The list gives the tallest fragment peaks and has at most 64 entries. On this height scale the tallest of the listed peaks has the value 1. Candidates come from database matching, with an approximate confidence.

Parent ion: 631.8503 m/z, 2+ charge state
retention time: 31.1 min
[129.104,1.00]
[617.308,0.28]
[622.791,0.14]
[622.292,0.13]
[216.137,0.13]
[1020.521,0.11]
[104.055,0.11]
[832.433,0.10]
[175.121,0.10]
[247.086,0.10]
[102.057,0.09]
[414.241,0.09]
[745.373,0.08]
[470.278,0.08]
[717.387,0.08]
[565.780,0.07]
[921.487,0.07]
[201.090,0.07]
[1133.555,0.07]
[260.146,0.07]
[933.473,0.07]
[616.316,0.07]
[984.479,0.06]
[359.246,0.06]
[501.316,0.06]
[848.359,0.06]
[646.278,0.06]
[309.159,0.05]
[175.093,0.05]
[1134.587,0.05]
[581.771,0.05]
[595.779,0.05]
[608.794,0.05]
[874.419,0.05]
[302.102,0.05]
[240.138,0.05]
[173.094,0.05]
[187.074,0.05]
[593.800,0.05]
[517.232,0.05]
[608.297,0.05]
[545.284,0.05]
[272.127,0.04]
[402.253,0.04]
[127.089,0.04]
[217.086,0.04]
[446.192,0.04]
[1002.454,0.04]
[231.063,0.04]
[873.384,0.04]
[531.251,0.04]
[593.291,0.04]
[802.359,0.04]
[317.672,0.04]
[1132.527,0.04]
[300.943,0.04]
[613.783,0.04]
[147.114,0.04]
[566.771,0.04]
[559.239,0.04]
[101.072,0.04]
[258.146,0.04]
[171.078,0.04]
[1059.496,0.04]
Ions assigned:
147.114  y1 +K
921.487  y9
1020.521  y10 +V
1134.587  y11 +N
104.055  imm M
Proposed peptide: KNVTIETGAMAK
Probability correct: 90%
Mods: none; Explained intensity: 8%; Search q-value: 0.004; Precursor neutral mass: 1261.686 Da

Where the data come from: Conditions of this sample: material: bacterial cells; medium: meat simulation medium; time: exponential growth phase. Proteins were digested with trypsin. MS2 spectra: HCD, acquired on Q Exactive HF-X.